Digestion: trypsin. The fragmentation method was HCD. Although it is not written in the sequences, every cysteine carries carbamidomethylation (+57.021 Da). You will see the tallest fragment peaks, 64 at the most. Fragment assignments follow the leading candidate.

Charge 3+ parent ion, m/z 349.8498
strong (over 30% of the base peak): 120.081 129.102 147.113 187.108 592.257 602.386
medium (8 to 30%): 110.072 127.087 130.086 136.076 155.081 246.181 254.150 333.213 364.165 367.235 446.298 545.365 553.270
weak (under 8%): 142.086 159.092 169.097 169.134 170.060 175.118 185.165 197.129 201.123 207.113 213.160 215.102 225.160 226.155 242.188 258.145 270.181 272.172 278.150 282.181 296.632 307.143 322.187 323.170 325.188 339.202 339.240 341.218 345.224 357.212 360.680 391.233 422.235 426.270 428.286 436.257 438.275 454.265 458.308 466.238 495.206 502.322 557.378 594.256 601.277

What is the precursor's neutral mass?
Multiplying (m/z − 1.00728) by 3 gives a neutral mass of 1046.528 Da.

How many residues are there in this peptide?
It has 9 residues.

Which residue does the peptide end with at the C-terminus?
Lysine (K)

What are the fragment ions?
147.113 y1 +K
307.143 y2 +C
364.165 y3 +G
495.206 y4 +M
592.257 y5 +P
296.632 y5^2
360.680 y6^2 +K
215.102 b2 +DV
129.102 y1-H2O
130.086 y1-NH3
438.275 b4-H2O
187.108 a2
339.240 internal-LKP

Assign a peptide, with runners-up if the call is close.
* DVLKPMGCK (prob. 0.99)

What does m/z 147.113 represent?
What appears at m/z 147.113 is y1, namely the last residue (K), charge 1+.

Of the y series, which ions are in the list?
y1, y2, y3, y4, y5 and y6.